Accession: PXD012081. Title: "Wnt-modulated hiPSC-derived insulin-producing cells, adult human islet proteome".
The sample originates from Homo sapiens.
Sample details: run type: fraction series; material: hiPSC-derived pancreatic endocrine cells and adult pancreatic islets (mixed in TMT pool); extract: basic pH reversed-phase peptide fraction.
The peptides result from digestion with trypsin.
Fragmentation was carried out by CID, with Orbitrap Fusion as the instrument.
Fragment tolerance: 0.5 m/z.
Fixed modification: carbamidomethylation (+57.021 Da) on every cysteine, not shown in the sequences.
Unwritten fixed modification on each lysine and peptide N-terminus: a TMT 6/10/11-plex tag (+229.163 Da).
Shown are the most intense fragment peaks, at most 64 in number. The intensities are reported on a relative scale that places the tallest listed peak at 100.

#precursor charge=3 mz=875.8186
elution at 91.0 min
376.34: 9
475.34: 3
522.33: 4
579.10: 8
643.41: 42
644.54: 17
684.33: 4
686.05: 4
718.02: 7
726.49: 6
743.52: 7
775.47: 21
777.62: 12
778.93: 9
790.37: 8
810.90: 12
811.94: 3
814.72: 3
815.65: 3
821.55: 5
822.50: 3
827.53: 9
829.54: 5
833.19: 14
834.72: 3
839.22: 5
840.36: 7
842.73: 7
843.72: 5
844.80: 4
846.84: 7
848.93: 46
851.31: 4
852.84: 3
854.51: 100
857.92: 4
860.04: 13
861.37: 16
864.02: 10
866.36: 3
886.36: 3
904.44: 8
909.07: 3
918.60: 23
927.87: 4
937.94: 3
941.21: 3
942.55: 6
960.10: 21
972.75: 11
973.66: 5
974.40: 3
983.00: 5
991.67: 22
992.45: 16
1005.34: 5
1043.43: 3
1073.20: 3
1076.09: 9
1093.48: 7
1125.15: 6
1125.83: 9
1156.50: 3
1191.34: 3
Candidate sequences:
- KGQAVTLMM[+15.9949]DATNM[+15.9949]PAVK (confidence 0.55)
- KGQAVTLM[+15.9949]MDATNM[+15.9949]PAVK (confidence 0.45)
Protein: Squalene synthase (FDFT1, P37268)
Location: 318-335
Organism: Homo sapiens
Fragment assignments, taking the likeliest candidate:
- y1, 376.34
- y2, 475.34
- y4, 643.41
- b9++, 718.02
- b10++, 775.47
- y5, 790.37
- b11++, 810.90
- b12++, 861.37
- y6, 904.44
- b13++ or y15-H2O++, 918.60
- b5, 942.55
- y16++, 991.67
- b16++, 1076.09
- b17++, 1125.83